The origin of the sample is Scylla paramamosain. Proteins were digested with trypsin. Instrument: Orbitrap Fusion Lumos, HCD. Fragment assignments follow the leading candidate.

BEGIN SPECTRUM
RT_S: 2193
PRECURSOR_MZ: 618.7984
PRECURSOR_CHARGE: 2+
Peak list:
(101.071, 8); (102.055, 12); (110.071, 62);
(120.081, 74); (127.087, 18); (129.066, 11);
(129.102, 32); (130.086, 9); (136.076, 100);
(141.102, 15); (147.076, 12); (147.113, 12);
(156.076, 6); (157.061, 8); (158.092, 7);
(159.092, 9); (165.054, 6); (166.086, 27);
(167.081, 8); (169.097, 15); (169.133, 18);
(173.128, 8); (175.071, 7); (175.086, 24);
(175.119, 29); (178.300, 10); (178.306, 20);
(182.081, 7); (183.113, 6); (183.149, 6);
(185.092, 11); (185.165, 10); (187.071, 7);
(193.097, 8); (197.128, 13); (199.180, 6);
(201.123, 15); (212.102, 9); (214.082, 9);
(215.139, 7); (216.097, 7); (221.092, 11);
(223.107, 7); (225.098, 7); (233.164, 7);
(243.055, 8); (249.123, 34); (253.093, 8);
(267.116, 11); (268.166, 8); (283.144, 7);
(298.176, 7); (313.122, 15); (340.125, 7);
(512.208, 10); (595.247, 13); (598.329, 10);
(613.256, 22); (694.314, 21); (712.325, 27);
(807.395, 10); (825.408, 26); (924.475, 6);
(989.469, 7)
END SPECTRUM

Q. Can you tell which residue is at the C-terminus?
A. F = phenylalanine.

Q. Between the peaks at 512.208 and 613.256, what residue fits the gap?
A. The residue mass of threonine (T) is 101.048, which matches the gap of 101.048.

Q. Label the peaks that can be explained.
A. 110.07 -> imm(H); 120.08 -> imm(F); 166.09 -> y1; 249.12 -> y2-CH4SO; 313.12 -> y2; 340.13 -> int. SHD; 512.21 -> b5; 595.25 -> b6-H2O; 613.26 -> b6; 694.31 -> b7-H2O; 712.33 -> b7; 807.40 -> b8-H2O; 825.41 -> b8; 924.48 -> b9

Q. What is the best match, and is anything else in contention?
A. TASHDTVLVM[Oxidation]F - firm

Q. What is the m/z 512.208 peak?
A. m/z 512.208 is b5: the first 5 residues (TASHD), charge 1+.